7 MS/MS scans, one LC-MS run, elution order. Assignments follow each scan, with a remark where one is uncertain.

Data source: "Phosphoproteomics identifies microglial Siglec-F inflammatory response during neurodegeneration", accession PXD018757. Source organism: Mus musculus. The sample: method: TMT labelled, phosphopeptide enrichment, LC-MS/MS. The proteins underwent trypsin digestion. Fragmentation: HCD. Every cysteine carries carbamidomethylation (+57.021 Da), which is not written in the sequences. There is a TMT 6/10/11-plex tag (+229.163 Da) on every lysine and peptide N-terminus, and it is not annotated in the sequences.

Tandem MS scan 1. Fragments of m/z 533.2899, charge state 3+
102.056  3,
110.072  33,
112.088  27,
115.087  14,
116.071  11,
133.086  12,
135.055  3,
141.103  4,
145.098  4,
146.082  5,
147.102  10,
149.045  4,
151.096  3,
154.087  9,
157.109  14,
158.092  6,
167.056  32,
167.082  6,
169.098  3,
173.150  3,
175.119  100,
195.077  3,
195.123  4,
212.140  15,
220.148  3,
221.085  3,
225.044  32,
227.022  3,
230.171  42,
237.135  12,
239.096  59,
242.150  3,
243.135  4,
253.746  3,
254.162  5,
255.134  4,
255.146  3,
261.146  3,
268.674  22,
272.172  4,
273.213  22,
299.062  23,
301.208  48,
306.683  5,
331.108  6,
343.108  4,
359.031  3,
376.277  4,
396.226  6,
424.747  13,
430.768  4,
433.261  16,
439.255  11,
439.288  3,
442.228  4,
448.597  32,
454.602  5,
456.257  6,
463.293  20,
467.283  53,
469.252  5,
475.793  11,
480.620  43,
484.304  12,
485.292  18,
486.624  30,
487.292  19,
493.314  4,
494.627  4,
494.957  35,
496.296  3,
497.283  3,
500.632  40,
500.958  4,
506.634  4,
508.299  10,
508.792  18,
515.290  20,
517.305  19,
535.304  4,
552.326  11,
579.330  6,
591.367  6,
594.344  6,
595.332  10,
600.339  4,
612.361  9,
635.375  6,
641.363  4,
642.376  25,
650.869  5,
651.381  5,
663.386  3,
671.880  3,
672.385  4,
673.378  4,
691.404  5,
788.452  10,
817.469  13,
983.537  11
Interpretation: APS(ph)PAPRPPSRR
Assignment confidence: probable, 90%
PTMs: phosphorylation on S3
Theoretical neutral mass: 1596.8453 Da
Residues the ladder does not order: P2-S3, P4-A5, P6-R7, P8-R11
Peak labels: 112.09 [imm R-NH3]; 157.11 [y1-H2O]; 158.09 [y1-NH3]; 175.12 [y1]; 230.17 [cleaved tag]; 273.21 [a1]; 301.21 [b1]; 306.68 [y5++]; 424.75 [y7-NH3++]; 433.26 [y7++]; 467.28 [b3-H3PO4]; 500.63 [precursor-H3PO4+++]; 508.30 [y9-H2O++]; 508.79 [y9-NH3++]; 517.31 [y9++]; 535.30 [internal PRPPS]; 594.34 [y5-H2O]; 595.33 [y5-NH3]; 600.34 [y11-H3PO4++]; 612.36 [y5]; 635.38 [b5-H3PO4]; 663.39 [b11-H3PO4++]; 691.40 [internal PRPPSR]

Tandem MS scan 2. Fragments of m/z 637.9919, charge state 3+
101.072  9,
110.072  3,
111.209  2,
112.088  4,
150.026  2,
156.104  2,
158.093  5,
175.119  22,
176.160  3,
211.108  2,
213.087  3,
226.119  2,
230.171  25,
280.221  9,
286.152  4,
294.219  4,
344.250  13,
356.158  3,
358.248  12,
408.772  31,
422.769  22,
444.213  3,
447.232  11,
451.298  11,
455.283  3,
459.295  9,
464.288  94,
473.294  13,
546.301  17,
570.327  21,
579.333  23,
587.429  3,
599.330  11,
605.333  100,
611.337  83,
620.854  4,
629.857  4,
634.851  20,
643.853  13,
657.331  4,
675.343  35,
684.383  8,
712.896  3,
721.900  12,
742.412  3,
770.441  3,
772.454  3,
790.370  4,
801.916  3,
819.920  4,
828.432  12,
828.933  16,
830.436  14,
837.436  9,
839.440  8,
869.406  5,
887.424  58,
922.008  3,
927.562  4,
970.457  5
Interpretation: KQET(ph)PDEVGSQR
Assignment confidence: confident, 99%
PTMs: phosphorylation on T4
Theoretical neutral mass: 1910.9505 Da
Residues the ladder does not order: G9-Q11
Peak labels: 101.07 [imm Q]; 112.09 [imm R-NH3]; 158.09 [y1-NH3]; 175.12 [y1]; 213.09 [internal PD]; 230.17 [cleaved tag]; 286.15 [y2-NH3]; 294.22 [b1++]; 358.25 [b2++]; 422.77 [b3++]; 444.21 [y8++]; 447.23 [y4]; 464.29 [b4-H3PO4++]; 546.30 [y5]; 570.33 [b6-H3PO4++]; 587.43 [b1]; 605.33 [precursor-H3PO4+++]; 634.85 [b7-H3PO4++]; 657.33 [y6-H2O]; 675.34 [y6]; 684.38 [b8-H3PO4++]; 712.90 [b9-H3PO4++]; 790.37 [y7]; 869.41 [y8-H2O]; 887.42 [y8]; 927.56 [b4-H3PO4]; 970.46 [y9-H3PO4]

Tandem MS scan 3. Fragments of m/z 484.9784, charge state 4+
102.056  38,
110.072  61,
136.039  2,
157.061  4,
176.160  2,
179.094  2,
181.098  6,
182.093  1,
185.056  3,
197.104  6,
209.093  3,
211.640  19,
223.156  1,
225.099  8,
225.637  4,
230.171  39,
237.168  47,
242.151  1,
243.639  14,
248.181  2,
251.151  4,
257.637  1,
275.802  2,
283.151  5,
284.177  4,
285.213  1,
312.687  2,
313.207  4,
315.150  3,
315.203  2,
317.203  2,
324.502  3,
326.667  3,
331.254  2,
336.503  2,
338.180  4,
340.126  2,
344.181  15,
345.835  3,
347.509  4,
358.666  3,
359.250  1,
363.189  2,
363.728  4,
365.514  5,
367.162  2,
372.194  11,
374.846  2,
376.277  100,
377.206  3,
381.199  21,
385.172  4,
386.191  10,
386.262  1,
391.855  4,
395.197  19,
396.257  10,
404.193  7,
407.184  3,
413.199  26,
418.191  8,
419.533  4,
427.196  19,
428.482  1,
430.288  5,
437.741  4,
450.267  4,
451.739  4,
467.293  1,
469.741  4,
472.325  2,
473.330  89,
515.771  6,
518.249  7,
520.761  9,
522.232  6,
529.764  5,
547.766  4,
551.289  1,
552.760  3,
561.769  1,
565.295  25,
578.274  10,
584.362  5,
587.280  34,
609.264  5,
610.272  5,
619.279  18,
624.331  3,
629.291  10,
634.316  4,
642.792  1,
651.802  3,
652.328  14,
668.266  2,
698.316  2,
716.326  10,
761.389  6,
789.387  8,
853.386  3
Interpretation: M(ox)HDSHLS(ph)SDEPK
Assignment confidence: probable, 90%
Alternative assignments: M(ox)HDSHLSS(ph)DEPK (unlikely, 10%)
Positional isomers that this scan does not fully resolve.
PTMs: oxidation on M1 and phosphorylation on S7
Theoretical neutral mass: 1935.8803 Da
Residues the ladder does not order: L6-D9
Peak labels, assuming the first: 102.06 [imm E]; 110.07 [imm H]; 197.10 [internal SH-CO]; 223.16 [internal HL-CO]; 225.10 [internal SH]; 230.17 [cleaved tag]; 237.17 [y2++]; 251.15 [internal HL]; 257.64 [b2++]; 315.15 [b3++]; 340.13 [internal HDS]; 358.67 [b4++]; 359.25 [y1-NH3]; 376.28 [y1]; 377.21 [b1]; 418.19 [b5-H2O++]; 427.20 [b5++]; 450.27 [b2-CH4SO]; 473.33 [y2]; 518.25 [b7-H3PO4++]; 561.77 [b8-H3PO4++]; 565.30 [b3-CH4SO]; 584.36 [y3-H2O]; 619.28 [b9-H3PO4++]; 629.29 [b3]; 652.33 [b4-CH4SO]; 668.27 [b9++]; 698.32 [b4-H2O]; 716.33 [b4]; 789.39 [b5-CH4SO]; 853.39 [b5]

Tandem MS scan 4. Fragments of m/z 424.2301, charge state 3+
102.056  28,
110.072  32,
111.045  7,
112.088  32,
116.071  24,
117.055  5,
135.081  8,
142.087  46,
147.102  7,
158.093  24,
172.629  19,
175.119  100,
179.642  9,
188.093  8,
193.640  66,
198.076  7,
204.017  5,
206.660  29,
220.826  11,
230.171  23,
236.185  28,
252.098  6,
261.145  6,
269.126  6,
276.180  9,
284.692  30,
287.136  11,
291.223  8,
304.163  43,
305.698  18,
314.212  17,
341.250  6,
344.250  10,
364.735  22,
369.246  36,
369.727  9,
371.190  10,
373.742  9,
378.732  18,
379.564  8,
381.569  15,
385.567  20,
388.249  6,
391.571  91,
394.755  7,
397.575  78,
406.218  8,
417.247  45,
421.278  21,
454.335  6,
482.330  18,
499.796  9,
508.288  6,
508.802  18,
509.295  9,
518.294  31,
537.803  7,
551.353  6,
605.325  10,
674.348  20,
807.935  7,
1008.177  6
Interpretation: RLS(ph)STLER
Assignment confidence: confident, 98%
PTMs: phosphorylation on S3
Theoretical neutral mass: 1269.6645 Da
Residues the ladder does not order: L2-S3
Peak labels: 102.06 [imm E]; 112.09 [imm R-NH3]; 158.09 [y1-NH3]; 175.12 [y1]; 193.64 [b1++]; 230.17 [cleaved tag]; 284.69 [b3-H3PO4++]; 287.14 [y2-NH3]; 304.16 [y2]; 378.73 [b5-H3PO4++]; 391.57 [precursor-H3PO4+++]; 417.25 [y3]; 482.33 [b2-NH3]; 499.80 [b7-H3PO4++]; 518.29 [y4]; 605.33 [y5]; 674.35 [y6-H3PO4]

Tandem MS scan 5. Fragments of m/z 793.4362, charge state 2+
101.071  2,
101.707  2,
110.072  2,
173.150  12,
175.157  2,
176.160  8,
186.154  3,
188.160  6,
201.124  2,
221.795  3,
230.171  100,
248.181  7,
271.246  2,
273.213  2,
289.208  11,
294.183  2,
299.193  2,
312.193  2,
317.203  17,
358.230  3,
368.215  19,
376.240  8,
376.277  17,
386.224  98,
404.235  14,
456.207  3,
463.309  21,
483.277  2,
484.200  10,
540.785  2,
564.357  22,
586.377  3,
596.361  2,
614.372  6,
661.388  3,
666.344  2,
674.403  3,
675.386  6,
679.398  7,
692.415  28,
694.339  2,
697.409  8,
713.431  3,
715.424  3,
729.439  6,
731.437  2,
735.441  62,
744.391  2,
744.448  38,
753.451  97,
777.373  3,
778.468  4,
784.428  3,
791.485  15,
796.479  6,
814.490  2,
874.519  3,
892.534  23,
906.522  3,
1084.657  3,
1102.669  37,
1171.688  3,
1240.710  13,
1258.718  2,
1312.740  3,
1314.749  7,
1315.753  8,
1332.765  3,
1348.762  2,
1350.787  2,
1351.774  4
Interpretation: SS(ph)PITVQTSK
Assignment confidence: confident, 99%
PTMs: phosphorylation on S2
Theoretical neutral mass: 1584.8530 Da
Residues the ladder does not order: P3-I4
Peak labels: 101.07 [imm Q]; 201.12 [internal TV]; 230.17 [cleaved tag]; 289.21 [a1]; 294.18 [internal PIT-H2O]; 312.19 [internal PIT]; 317.20 [b1]; 376.28 [y1]; 386.22 [b2-H3PO4]; 456.21 [a2]; 463.31 [y2]; 483.28 [b3-H3PO4]; 484.20 [b2]; 564.36 [y3]; 596.36 [b4-H3PO4]; 666.34 [a4]; 674.40 [y4-H2O]; 675.39 [y4-NH3]; 692.42 [y4]; 694.34 [b4]; 697.41 [b5-H3PO4]; 744.45 [precursor-H3PO4++]; 777.37 [b5-H2O]; 784.43 [precursor-H2O++]; 791.49 [y5]; 796.48 [b6-H3PO4]; 874.52 [y6-H2O]; 892.53 [y6]; 1084.66 [y8-H2O]; 1102.67 [y8]; 1171.69 [y9-H3PO4]

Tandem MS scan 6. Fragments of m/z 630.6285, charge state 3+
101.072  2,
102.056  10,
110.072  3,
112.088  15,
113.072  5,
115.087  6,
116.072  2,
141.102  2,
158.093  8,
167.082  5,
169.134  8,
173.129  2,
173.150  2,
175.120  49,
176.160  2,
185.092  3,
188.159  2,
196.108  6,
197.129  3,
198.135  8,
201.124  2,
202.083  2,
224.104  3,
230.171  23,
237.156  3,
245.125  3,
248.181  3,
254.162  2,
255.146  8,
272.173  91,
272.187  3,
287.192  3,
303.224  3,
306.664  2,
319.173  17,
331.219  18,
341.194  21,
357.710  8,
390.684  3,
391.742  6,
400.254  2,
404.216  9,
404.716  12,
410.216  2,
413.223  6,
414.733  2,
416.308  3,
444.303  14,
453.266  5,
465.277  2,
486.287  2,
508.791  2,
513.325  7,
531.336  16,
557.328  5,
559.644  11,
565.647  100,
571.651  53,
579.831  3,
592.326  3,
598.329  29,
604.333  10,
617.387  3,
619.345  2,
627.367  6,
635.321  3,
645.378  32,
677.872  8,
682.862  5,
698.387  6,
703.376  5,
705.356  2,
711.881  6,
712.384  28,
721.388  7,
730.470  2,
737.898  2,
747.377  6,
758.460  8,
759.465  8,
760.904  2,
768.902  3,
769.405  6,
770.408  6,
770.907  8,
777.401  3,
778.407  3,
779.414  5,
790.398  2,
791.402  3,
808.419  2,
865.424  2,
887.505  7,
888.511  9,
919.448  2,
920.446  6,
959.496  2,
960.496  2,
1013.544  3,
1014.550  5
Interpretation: TISNLEGS(ph)PSRS(ph)PR
Assignment confidence: possible, 60%
Alternative assignments: TISNLEGSPS(ph)RS(ph)PR (unlikely, 30%); TISNLEGS(ph)PS(ph)RSPR (unlikely, 10%)
Positional isomers that this scan does not fully resolve.
Peak labels, assuming the first: 102.06 [imm E]; 112.09 [imm R-NH3]; 158.09 [y1-NH3]; 175.12 [y1]; 230.17 [cleaved tag]; 254.16 [y2-H2O]; 255.15 [y2-NH3]; 272.17 [y2]; 303.22 [a1]; 331.22 [b1]; 341.19 [y3-H3PO4]; 416.31 [a2]; 444.30 [b2]; 513.33 [b3-H2O]; 531.34 [b3]; 617.39 [a4]; 627.37 [b4-H2O]; 645.38 [b4]; 730.47 [a5]; 758.46 [b5]; 887.51 [b6]; 1013.54 [b8-H3PO4]

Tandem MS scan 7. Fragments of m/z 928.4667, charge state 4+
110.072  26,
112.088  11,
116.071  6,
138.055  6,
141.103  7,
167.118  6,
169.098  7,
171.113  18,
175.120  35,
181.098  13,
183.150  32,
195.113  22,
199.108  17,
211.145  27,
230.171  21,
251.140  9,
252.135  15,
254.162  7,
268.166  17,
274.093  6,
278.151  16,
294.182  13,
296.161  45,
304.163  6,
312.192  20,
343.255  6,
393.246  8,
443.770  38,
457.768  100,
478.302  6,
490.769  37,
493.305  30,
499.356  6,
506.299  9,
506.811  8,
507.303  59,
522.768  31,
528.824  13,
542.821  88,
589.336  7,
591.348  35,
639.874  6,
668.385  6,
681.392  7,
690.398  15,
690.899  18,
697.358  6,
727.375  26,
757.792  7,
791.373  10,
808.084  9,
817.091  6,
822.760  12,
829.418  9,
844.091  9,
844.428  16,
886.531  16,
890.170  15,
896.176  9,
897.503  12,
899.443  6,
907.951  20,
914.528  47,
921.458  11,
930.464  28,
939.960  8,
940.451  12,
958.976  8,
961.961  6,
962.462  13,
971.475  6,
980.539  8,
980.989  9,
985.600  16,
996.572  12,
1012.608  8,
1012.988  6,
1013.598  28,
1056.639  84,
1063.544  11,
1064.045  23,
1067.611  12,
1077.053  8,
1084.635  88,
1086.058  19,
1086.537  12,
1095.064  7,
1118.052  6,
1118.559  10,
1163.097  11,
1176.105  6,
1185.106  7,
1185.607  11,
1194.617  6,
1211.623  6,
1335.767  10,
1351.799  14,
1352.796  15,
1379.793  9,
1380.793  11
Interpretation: LRGTQEVAPPTPLTPTSHTANTS(ph)PRPVSGM(ox)ER
Assignment confidence: possible, 55%
Alternative assignments: LRGTQEVAPPTPLTPTS(ph)HTANTSPRPVSGM(ox)ER (unlikely, 10%); LRGTQEVAPPTPLTPT(ph)SHTANTSPRPVSGM(ox)ER (unlikely, 5%); LRGTQEVAPPTPLT(ph)PTSHTANTSPRPVSGM(ox)ER (unlikely, 5%); something unlisted (unlikely, 25%)
Positional isomers that this scan does not fully resolve.
Peak labels, assuming the first: 110.07 [imm H]; 112.09 [imm R-NH3]; 175.12 [y1]; 230.17 [cleaved tag]; 268.17 [internal VAP]; 278.15 [internal PPT-H2O]; 294.18 [internal TPL-H2O]; 296.16 [internal PPT]; 304.16 [y2]; 312.19 [internal TPL]; 343.26 [b1]; 393.25 [b5++]; 457.77 [b6++]; 490.77 [y9-CH4SO++]; 499.36 [b2]; 506.30 [internal PPTPL]; 507.30 [b7++]; 522.77 [y9++]; 542.82 [b8++]; 591.35 [b9++]; 639.87 [b10++]; 681.39 [b11-H2O++]; 690.40 [b11++]; 690.90 [b11++ 13C]; 727.38 [y7-CH4SO]; 791.37 [y7]; 886.53 [a6]; 897.50 [b6-NH3]; 914.53 [b6]; 961.96 [y18-H3PO4++]; 962.46 [y18-H3PO4++ 13C]; 985.60 [a7]; 996.57 [b7-NH3]; 1013.60 [b7]; 1056.64 [a8]; 1067.61 [b8-NH3]; 1084.64 [b8]; 1351.80 [a11]; 1352.80 [a11 13C]; 1379.79 [b11]; 1380.79 [b11 13C]